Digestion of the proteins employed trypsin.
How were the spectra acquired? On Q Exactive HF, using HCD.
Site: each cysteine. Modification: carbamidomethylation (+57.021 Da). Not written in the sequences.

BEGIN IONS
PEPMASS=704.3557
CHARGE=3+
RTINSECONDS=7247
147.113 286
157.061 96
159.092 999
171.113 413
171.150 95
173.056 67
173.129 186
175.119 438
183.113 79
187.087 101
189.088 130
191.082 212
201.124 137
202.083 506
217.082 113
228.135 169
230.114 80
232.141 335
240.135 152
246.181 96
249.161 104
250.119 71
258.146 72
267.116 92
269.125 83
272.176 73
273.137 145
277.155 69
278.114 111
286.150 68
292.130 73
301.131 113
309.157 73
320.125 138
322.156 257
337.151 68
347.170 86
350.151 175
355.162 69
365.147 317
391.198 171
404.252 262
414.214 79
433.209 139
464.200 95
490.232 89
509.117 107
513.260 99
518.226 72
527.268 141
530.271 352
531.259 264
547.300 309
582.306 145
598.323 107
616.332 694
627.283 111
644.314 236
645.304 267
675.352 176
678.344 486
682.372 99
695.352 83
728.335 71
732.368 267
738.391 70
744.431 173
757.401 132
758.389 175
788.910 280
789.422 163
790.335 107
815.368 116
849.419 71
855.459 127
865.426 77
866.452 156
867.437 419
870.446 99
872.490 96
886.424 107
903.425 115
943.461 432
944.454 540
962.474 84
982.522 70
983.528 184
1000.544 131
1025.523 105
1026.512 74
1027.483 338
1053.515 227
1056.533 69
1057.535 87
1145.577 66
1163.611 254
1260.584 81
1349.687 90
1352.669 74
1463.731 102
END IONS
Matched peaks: y1 at 147.113; y2 at 246.181; y4 at 404.252; y6 at 616.332; y7 at 744.431; y8 at 872.490; y9 at 1000.544; y10 at 1163.611; y10++ at 582.306; y11 at 1349.687; y11++ at 675.352; y12 at 1463.731; y12++ at 732.368; y13++ at 788.910; y14++ at 870.446; b2 at 171.113; b3 at 258.146; y6-H2O at 598.323; y8-NH3 at 855.459; y9-NH3 at 983.528; y16-NH3++ at 962.474; b3-H2O at 240.135; b4-NH3 at 355.162; b5-NH3 at 518.226; internal-SNY at 365.147; internal-NYL at 391.198; internal-LNW at 414.214; immonium W at 159.092
Best match: GISNYLNWYQQKPDGTVK (99%)
Modifications: none
Cleavages seen: 14 of 17
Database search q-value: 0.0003
Termini: one end was not made by the enzyme